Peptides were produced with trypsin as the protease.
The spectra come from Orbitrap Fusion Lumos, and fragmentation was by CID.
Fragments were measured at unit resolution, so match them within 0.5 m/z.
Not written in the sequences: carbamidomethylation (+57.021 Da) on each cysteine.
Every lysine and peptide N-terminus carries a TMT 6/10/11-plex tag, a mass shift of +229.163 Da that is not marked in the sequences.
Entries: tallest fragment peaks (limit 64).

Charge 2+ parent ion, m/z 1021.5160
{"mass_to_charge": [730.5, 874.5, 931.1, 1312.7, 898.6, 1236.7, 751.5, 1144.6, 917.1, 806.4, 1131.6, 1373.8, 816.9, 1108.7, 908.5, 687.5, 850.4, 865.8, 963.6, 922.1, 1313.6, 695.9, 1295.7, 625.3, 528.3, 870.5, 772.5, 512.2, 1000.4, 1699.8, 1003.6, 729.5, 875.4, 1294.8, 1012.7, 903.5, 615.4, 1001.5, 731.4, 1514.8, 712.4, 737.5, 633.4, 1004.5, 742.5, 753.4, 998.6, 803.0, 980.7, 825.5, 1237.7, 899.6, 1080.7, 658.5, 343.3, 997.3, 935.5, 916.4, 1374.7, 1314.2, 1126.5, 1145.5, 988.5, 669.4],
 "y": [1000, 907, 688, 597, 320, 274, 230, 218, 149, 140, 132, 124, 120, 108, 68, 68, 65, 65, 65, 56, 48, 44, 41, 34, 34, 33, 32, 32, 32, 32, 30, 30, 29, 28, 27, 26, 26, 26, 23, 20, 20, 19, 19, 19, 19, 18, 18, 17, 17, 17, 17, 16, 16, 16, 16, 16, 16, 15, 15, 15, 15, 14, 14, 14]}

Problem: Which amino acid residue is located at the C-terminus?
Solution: Tyrosine, i.e. Y.

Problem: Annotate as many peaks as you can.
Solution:
343.3: b1
528.3: b3
615.4: b4
687.5: b11++
712.4: b5-H2O
730.5: b5
731.4: b5 isotope
751.5: b12++
806.4: y6
816.9: b13++
850.4: y15++
870.5: a7
874.5: b14++
898.6: b7
899.6: b7 isotope
931.1: b15++
1012.7: prec-H2O++
1108.7: b9
1144.6: y9
1145.5: y9 isotope
1236.7: b10
1237.7: b10 isotope
1294.8: y11-H2O
1295.7: y11-NH3
1312.7: y11
1313.6: y11 isotope
1373.8: b11
1374.7: b11 isotope
1699.8: y15

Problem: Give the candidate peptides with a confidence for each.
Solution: LGQSDPAPLQHQMDIY 0.99

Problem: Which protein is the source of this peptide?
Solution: Transketolase (TKT, P29401), residues 187 to 202.

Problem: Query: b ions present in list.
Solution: b1, b3, b4, b5, b7, b9, b10, b11, b12, b13, b14 and b15.